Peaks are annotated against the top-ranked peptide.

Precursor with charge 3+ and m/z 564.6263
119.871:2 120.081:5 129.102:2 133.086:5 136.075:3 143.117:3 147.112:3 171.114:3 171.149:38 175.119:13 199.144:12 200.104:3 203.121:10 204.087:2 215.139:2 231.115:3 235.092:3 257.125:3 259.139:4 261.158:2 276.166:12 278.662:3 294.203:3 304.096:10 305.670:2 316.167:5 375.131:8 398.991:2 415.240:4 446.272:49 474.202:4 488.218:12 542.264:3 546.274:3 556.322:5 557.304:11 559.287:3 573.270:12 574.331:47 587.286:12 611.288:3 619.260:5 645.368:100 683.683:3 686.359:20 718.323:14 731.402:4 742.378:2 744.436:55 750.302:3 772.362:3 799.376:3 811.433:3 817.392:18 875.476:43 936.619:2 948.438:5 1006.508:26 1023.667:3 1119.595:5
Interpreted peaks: 175.119: y1 +R, 276.166: y2 +T, 446.272: y4 +GL, 574.331: y5 +Q, 645.368: y6 +A, 744.436: y7 +V, 875.476: y8 +M, 1006.508: y9 +M, 1119.595: y10 +L, 199.144: b2 +VV, 573.270: b6, 686.359: b7 +L, 817.392: b8 +M, 948.438: b9 +M, 259.139: y2-NH3, 556.322: y5-H2O, 557.304: y5-NH3, 278.662: y5-H2O²⁺, 799.376: b8-H2O, 171.149: a2, 143.117: int. VA-CO, 171.114: int. VA, 200.104: int. AQ, 203.121: int. MV-CO, 215.139: int. LT, 231.115: int. MV, 257.125: int. AQG, 304.096: int. GDM, 316.167: int. MAL, 375.131: int. GDMA
Match: VVGDMALMMVAQGLTR
Est. probability: 99%
Calculated monoisotopic mass: 1690.8569 Da
Intensity explained: 82%
Backbone bonds with an ion: 10 of 15
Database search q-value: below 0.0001
Protein: Pyruvate carboxylase (Pden_4144, A1B9L4)
Location: 878-893
Measured neutral mass: 1690.857 Da
Residues whose order the peaks leave open: G3-A6, G13-L14

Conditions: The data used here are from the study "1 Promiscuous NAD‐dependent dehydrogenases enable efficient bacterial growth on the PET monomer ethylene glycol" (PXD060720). The sample comes from Paracoccus denitrificans SD1. The study asks which enzymes let Paracoccus denitrificans grow on the PET monomer ethylene glycol. Label-free whole-cell proteomics compared cells grown on ethylene glycol with cells grown on glyoxylate, and also profiled laboratory-evolved strains grown on ethylene glycol. The sample: material: cells. Protease: trypsin. How were the spectra acquired? On Orbitrap Exploris 480, using HCD.